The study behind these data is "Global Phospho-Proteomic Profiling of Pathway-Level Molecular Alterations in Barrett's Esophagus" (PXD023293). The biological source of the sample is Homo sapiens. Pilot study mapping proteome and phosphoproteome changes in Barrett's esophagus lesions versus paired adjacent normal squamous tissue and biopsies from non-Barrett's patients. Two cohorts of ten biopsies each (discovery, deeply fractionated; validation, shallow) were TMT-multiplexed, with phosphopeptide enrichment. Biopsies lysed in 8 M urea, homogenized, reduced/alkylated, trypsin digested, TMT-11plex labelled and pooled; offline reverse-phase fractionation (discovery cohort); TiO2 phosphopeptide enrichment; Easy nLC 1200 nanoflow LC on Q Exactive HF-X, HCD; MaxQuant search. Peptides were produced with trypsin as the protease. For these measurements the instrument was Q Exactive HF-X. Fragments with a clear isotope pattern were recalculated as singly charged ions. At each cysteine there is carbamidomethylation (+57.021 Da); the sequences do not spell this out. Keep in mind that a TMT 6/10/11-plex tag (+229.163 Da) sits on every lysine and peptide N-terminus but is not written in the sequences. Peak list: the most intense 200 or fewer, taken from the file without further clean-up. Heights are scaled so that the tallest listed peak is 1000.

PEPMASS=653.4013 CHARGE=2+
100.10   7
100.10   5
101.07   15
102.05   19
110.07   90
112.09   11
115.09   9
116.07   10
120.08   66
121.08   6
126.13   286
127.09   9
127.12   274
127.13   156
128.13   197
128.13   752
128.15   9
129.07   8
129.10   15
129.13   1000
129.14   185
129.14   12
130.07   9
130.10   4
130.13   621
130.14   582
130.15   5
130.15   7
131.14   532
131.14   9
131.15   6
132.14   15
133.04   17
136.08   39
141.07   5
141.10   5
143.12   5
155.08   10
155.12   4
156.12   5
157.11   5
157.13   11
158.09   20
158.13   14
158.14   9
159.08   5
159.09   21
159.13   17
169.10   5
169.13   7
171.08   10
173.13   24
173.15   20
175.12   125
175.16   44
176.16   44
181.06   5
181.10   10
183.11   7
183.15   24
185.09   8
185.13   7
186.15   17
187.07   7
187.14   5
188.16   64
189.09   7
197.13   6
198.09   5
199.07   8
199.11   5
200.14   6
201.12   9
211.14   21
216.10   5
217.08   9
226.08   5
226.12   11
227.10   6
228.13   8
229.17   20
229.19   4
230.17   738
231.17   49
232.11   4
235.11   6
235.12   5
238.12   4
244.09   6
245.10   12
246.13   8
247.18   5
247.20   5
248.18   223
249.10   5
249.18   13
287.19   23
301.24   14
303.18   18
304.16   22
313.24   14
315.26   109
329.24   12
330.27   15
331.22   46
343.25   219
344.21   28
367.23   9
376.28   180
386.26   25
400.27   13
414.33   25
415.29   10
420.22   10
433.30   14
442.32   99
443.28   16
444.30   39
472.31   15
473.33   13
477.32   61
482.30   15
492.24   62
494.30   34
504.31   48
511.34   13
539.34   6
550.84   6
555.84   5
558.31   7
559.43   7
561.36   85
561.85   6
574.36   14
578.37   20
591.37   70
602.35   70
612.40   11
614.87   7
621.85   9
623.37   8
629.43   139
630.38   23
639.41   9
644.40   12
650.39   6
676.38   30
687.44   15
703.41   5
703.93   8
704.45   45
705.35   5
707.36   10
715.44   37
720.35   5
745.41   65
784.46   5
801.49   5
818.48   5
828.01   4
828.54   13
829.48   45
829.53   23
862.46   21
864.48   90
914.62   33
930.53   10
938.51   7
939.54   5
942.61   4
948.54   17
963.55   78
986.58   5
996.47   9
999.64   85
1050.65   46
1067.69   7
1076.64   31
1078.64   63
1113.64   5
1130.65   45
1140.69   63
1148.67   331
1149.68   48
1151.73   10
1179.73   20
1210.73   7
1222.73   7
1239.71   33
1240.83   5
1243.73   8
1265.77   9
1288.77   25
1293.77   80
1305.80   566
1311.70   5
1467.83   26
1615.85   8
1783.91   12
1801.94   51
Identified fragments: 129.13 tag reporter, 128.13 tag reporter, 230.17 cleaved tag, 130.13 tag reporter, 130.14 tag reporter, 1305.80 p, 131.14 tag reporter, 126.13 tag reporter, 127.12 tag reporter, 343.25 b1, 128.13 tag reporter, 129.14 tag reporter, 376.28 y1, 127.13 tag reporter, 315.26 a1, 442.32 b2, 864.48 y5, 963.55 y6, 591.37 y3, 602.35 b3, 477.32 y2, 231.17 cleaved tag isotope, 704.45 y4, 829.48 b5, 715.44 b4, 344.21 y4-NH3^2+, 414.33 a2, 133.04 imm. C(cam), 132.14 tag reporter isotope, 687.44 a4, 574.36 a3, 644.40 p-H2O^2+, 129.14 tag reporter, 930.53 b6, 131.14 tag reporter, 131.15 tag reporter, 801.49 a5, 130.15 tag reporter
Top candidate: LVCLNTK [99%]
PTMs: only the fixed ones | Chemical formula: C52[13C]8H106N12[15N]2O15S | Mass error: -0.9 ppm | Bonds covered: 6 of 6 | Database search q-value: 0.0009 | Protein match: Prostaglandin G/H synthase 1 (PTGS1, P23219) | Position in protein: 566-572 | Residues the ladder does not order: none